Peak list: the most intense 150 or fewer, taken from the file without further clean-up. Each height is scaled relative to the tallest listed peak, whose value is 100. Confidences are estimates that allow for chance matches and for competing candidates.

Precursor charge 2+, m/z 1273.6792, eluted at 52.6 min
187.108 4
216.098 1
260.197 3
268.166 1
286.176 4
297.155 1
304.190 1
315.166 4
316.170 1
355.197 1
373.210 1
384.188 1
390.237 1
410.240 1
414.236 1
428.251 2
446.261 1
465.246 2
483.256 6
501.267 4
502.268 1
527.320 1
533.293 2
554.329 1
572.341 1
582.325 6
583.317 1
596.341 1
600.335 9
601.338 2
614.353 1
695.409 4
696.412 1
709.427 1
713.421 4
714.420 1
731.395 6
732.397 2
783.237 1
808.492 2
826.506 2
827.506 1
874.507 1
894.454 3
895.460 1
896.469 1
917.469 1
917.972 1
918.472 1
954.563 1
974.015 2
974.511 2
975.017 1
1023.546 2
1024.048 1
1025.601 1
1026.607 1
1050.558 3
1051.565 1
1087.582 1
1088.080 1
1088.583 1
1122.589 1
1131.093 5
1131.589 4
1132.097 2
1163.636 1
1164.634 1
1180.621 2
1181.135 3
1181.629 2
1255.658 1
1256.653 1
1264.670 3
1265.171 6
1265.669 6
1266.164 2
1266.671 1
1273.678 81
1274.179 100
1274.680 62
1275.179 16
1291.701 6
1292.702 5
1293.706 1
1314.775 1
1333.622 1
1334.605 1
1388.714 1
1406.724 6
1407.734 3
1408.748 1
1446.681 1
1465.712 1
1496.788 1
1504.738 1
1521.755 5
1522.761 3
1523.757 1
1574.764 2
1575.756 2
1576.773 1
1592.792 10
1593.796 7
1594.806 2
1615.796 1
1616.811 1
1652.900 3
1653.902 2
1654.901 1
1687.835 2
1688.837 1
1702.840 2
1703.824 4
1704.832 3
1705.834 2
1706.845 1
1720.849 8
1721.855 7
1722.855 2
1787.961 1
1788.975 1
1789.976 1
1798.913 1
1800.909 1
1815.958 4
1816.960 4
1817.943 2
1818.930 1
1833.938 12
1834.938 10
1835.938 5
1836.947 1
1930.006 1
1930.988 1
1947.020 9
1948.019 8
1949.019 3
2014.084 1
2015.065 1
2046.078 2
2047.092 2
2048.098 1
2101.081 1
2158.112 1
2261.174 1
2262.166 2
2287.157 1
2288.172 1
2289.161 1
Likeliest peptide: SVVSQVILQADDQLRYPTSGELK - very strong
Modified residues: none
Elemental formula: C111H184N30O38
Theoretical neutral mass: 2545.3388 Da
Mass error: +2.0 ppm
Backbone bonds with an ion: 19 of 22
From protein: Allophycocyanin subunit alpha-B (apcD, P72870)
Position in protein: 2-24
Taxon: Synechocystis sp.
Assigned peaks: b2 at 187.108; SQ internal at 216.098; y2 at 260.197; b3-H2O at 268.166; b3 at 286.176; VSQ-H2O internal at 297.155; VSQ internal at 315.166; VSQ internal iso1 at 316.170; b4-H2O at 355.197; b4 at 373.210; VVSQ internal at 414.236; y4-H2O at 428.251; y4 at 446.261; b5-H2O at 483.256; b5 at 501.267; b5 iso1 at 502.268; y5 at 533.293; a6 at 572.341; b6-H2O at 582.325; b6 at 600.335; b6 iso1 at 601.338; b7-H2O at 695.409; b7-H2O iso1 at 696.412; b7 at 713.421; b7 iso1 at 714.420; y7 at 731.395; y7 iso1 at 732.397; b8-H2O at 808.492; b8 at 826.506; b8 iso1 at 827.506; y8 at 894.454; y8 iso1 at 895.460; y8 iso2 at 896.469; y16^2+ at 917.469; y16^2+ iso1 at 917.972; y16^2+ iso2 at 918.472; b9 at 954.563; y17^2+ at 974.015; y17^2+ iso1 at 974.511; y17^2+ iso2 at 975.017; y18^2+ at 1023.546; y18^2+ iso1 at 1024.048; b10 at 1025.601; b10 iso1 at 1026.607; y9 at 1050.558; y9 iso1 at 1051.565; y19^2+ at 1087.582; y19^2+ iso1 at 1088.080; y19^2+ iso2 at 1088.583; y20-NH3^2+ at 1122.589; y20^2+ at 1131.093; y20^2+ iso1 at 1131.589; y20^2+ iso2 at 1132.097; y10 at 1163.636; y10 iso1 at 1164.634; y21^2+ at 1180.621; b12 at 1255.658; parent-H2O^2+ at 1264.670; parent-NH3^2+ at 1265.171; parent-NH3^2+ iso1 at 1265.669; parent-NH3^2+ iso2 at 1266.164; parent-NH3^2+ iso3 at 1266.671; parent^2+ at 1273.678; parent^2+ iso1 at 1274.179; parent^2+ iso2 at 1274.680; parent^2+ iso3 at 1275.179; y11 at 1291.701; y11 iso1 at 1292.702; y11 iso2 at 1293.706; y12-H2O at 1388.714; y12 at 1406.724; y12 iso1 at 1407.734; y12 iso2 at 1408.748; b14 at 1496.788; y13-NH3 at 1504.738; y13 at 1521.755; y13 iso1 at 1522.761; y13 iso2 at 1523.757; y14 at 1592.792; y14 iso1 at 1593.796; y14 iso2 at 1594.806; b15 at 1652.900; b15 iso1 at 1653.902; b15 iso2 at 1654.901; y15-H2O at 1702.840; y15-NH3 at 1703.824; y15-NH3 iso1 at 1704.832; y15-NH3 iso2 at 1705.834; y15-NH3 iso3 at 1706.845; y15 at 1720.849; y15 iso1 at 1721.855; y15 iso2 at 1722.855; a16 at 1787.961; a16 iso1 at 1788.975; a16 iso2 at 1789.976; b16 at 1815.958; b16 iso1 at 1816.960; y16 at 1833.938; y16 iso1 at 1834.938; y16 iso2 at 1835.938; y16 iso3 at 1836.947; y17-NH3 at 1930.006; y17 at 1947.020; y17 iso1 at 1948.019; y17 iso2 at 1949.019; y18 at 2046.078; y18 iso1 at 2047.092; y18 iso2 at 2048.098; b19 at 2101.081; b20 at 2158.112; y20 at 2261.174; b21 at 2287.157; b21 iso1 at 2288.172; b21 iso2 at 2289.161

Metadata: The analysed material came from Synechocystis sp. PCC 6803 substr. GT-I. Conditions of this sample: strain: PCC 6803 substrain GT-I; material: cells; medium: BG-11; setting: turbidostat photobioreactor, artificial day-night light regime, 7% CO2. Peptides were produced with trypsin as the protease. The measurements used Q Exactive HF as the mass spectrometer and HCD for fragmentation.